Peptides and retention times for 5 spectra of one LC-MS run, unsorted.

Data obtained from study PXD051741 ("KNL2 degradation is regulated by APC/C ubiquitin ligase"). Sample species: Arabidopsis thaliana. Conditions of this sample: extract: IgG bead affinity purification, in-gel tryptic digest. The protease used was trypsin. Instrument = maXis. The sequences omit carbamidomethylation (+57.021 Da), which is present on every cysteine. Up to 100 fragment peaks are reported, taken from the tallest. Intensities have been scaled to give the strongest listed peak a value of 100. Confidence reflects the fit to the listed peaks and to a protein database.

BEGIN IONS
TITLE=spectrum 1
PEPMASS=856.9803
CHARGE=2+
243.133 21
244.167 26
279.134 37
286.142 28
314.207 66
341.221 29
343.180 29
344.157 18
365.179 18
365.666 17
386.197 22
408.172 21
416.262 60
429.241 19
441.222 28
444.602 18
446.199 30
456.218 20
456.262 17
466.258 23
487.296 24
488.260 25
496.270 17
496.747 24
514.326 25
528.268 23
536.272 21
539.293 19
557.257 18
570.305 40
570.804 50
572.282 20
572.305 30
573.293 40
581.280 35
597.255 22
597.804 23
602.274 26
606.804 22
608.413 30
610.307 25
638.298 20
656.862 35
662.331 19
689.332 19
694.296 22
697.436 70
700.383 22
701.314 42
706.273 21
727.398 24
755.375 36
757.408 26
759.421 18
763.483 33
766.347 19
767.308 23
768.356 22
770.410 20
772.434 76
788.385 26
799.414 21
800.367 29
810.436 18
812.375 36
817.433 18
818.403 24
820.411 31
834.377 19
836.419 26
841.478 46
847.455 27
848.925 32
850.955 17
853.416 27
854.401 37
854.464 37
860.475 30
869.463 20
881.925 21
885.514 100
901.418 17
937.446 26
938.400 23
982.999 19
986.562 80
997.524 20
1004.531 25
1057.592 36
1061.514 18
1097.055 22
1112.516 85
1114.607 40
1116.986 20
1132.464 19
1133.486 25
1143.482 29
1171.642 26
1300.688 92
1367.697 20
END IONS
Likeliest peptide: SLLVENATIDQLGIAR [confident]
Peak annotations: 885.514 is y8 | 1300.688 is y12 | 986.562 is y9 | 772.434 is y7 | 314.207 is b3 | 416.262 is y4 | 1057.592 is y10 | 1171.642 is y11 | 727.398 is b7 | 700.383 is y13++ | 810.436 is b8-H2O
tR = 57.0 min

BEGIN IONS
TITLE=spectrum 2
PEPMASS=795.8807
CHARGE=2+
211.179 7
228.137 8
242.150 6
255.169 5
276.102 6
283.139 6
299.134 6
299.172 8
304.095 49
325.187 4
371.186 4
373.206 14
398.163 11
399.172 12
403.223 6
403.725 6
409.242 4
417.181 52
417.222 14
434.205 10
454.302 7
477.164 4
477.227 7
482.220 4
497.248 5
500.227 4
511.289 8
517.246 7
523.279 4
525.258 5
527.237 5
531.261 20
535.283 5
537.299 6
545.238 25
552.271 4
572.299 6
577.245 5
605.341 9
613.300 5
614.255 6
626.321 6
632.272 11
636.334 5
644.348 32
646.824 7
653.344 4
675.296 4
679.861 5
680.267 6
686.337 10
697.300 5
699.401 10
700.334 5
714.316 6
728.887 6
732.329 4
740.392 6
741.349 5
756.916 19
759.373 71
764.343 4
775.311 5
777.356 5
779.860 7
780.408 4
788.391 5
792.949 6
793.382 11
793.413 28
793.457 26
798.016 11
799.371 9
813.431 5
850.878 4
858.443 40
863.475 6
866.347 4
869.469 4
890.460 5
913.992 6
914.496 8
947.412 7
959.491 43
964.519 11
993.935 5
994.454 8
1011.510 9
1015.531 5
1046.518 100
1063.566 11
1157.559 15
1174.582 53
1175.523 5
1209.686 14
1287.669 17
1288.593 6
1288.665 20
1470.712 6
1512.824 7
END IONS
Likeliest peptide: CE[Methyl]LQSTVDLNNQR [fairly confident]
Peak annotations: 1046.518 is y9 | 759.373 is y6 | 1174.582 is y10 | 417.181 is b3 | 304.095 is b2 | 959.491 is y8 | 858.443 is y7 | 644.348 is y5 | 545.238 is b4 | 531.261 is y4 | 1288.665 is y11 M+1 | 1287.669 is y11 | 1157.559 is y10-NH3 | 417.222 is y3 | 399.172 is b3-H2O | 632.272 is b5 | 517.246 is a4 | 947.412 is b8 | 1288.593 is b11 | 276.102 is a2 | 242.150 is LQ internal | 614.255 is b5-H2O | 371.186 is y6-H2O++
tR = 32.7 min

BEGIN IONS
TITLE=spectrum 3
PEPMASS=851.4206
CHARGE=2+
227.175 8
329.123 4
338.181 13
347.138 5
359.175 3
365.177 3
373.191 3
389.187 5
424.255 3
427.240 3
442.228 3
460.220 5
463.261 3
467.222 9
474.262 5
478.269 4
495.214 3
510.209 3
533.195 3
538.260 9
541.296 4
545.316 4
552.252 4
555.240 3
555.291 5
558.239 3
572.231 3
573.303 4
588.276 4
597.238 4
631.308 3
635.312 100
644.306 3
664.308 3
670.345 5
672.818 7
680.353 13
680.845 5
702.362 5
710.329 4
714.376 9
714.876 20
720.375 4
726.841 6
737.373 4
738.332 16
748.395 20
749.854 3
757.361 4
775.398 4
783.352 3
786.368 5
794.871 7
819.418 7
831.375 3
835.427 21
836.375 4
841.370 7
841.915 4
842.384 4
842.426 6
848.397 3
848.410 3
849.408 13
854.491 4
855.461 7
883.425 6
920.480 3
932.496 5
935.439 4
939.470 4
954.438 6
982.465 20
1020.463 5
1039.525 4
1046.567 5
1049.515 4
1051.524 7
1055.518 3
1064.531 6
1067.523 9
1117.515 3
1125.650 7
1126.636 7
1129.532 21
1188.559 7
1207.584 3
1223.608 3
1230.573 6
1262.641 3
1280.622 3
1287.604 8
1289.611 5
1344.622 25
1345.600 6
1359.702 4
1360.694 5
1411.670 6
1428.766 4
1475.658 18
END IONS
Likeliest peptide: ILMGGTFM[Oxidation]SLPAEYR [confident]
Peak annotations: 635.312 is y5 | 1344.622 is y12 | 835.427 is y7 | 1129.532 is y9 | 748.395 is y6 | 982.465 is y8 | 1475.658 is y13 | 738.332 is y13++ | 849.408 is b8-H2O | 338.181 is y2 | 538.260 is y4 | 1067.523 is b10 | 467.222 is y3 | 227.175 is b2 | 1287.604 is y11 | 672.818 is y12++ | 794.871 is y14++ | 819.418 is precursor-CH4SO++ | 1411.670 is y13-CH4SO | 954.438 is b9 | 1230.573 is y10 | 555.291 is b6-H2O | 702.362 is b7-H2O | 347.138 is MGGT internal | 786.368 is y14-NH3++ | 573.303 is b6 | 1049.515 is b10-H2O | 720.375 is b7 | 1039.525 is a10 | 644.306 is y11++ | 1280.622 is y12-CH4SO | 664.308 is y12-NH3++ | 359.175 is LMGG internal | 1223.608 is y11-CH4SO
tR = 51.6 min

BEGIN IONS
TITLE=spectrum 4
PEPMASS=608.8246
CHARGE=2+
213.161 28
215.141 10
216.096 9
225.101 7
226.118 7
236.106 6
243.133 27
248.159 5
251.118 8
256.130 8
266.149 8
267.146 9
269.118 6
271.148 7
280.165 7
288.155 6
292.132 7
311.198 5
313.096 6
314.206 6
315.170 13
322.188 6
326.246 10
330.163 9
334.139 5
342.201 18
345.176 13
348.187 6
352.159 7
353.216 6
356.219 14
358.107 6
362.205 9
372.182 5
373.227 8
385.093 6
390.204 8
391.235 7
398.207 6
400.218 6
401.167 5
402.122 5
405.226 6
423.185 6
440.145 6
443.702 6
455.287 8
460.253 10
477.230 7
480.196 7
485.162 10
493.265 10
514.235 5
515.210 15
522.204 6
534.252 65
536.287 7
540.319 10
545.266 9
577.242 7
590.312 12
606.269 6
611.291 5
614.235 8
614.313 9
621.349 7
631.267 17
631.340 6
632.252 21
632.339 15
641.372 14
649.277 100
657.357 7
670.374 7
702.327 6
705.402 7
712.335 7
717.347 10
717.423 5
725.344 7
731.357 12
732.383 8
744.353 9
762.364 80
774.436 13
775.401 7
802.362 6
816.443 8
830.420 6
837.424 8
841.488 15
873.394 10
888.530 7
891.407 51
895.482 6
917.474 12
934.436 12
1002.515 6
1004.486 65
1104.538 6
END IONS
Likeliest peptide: IVLELN[Deamidated]GDNTK [confident]
Peak annotations: 649.277 is y6 | 762.364 is y7 | 1004.486 is y9 | 534.252 is y5 | 891.407 is y8 | 213.161 is b2 | 243.133 is LE internal | 632.252 is y6-NH3 | 342.201 is VLE internal | 631.267 is y6-H2O | 356.219 is LEL internal | 345.176 is y3-NH3 | 873.394 is y8-H2O | 215.141 is LE-CO internal | 326.246 is b3 | 362.205 is y3 | 744.353 is y7-H2O | 216.096 is NT internal | 837.424 is b8-H2O | 455.287 is b4 | 477.230 is y4 | 248.159 is y2 | 401.167 is LN[Deamidated]GD internal
tR = 41.5 min

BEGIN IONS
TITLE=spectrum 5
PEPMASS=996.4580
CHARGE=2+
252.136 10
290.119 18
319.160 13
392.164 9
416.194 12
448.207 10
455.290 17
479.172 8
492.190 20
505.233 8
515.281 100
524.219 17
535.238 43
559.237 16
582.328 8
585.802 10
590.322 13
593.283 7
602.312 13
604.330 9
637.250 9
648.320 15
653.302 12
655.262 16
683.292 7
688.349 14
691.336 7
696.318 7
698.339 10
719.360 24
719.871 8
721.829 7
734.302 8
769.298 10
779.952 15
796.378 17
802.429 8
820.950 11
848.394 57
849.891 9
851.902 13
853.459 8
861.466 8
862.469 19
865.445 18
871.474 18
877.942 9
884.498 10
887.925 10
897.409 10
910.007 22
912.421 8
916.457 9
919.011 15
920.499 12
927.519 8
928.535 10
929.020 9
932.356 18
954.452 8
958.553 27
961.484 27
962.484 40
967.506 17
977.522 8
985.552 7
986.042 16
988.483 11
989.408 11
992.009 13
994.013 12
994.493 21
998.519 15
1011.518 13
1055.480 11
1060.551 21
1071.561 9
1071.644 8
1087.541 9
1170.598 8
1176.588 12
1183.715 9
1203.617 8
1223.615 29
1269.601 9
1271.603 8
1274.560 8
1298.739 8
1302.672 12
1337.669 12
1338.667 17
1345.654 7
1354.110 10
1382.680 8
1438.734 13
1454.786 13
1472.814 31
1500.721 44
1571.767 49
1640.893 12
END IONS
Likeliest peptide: MSAMAYNYVLEALSEN[Deamidated]GK [fairly confident]
Peak annotations: 848.394 is y8 | 1571.767 is y14 | 1500.721 is y13 | 535.238 is y5 | 1223.615 is y11 | 961.484 is y9 | 719.360 is y7 | 1060.551 is y10 | 492.190 is b5 | 290.119 is b3 | 932.356 is b8 | 1338.667 is y12 M+1 | 655.262 is b6 | 648.320 is y6 | 319.160 is y3 | 851.902 is y15++ | 1337.669 is y12 | 448.207 is y4 | 769.298 is b7 | 637.250 is b6-H2O
tR = 66.3 min